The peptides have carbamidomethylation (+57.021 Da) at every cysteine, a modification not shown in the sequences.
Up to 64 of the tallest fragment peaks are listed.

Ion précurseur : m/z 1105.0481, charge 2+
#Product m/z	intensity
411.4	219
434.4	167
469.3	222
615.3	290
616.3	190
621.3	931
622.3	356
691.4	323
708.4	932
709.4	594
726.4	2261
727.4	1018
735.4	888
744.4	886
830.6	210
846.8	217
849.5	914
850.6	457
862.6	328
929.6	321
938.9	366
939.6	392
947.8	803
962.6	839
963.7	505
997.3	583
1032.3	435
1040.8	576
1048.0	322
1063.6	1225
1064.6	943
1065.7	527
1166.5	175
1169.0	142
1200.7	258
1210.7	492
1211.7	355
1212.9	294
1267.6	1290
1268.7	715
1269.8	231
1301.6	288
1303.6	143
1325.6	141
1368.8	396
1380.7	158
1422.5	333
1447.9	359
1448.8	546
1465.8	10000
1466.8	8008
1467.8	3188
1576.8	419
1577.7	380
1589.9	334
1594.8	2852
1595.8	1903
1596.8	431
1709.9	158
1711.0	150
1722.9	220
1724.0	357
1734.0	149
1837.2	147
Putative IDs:
1. ESVGNKEPTGFTLNNPSYVR 0.99
Mods: none | Error: +0.2 ppm | Backbone bonds with an ion: 12 of 19 | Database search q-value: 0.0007 | From protein: Stabilizer of axonemal microtubules 4 (Saxo4, Q148A4) | Position in protein: 311-330 | Species: Mus musculus | Observed mass: 2208.082 Da
Ion assignments:
469.3,b5-H2O
615.3,b6
621.3,y5
622.3,y5 isotope
726.4,b7-H2O
735.4,y6
744.4,b7
849.5,y7
850.6,y7 isotope
947.8,y17++
962.6,y8
963.7,y8 isotope
1063.6,y9
1064.6,y9 isotope
1210.7,y10
1211.7,y10 isotope
1267.6,y11
1268.7,y11 isotope
1368.8,y12
1447.9,y13-H2O
1448.8,y13-NH3
1465.8,y13
1466.8,y13 isotope
1576.8,y14-H2O
1594.8,y14
1595.8,y14 isotope
1722.9,y15

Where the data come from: Species of origin: Mus musculus. Experimental condition: material: testis; treatment: anti-ASB1 immunoprecipitation; extract: immunoprecipitate, in-gel tryptic digest. Peptides were produced with trypsin as the protease. These spectra were measured on LTQ Orbitrap Velos. Fragments were measured at unit resolution, so match them within 0.5 m/z.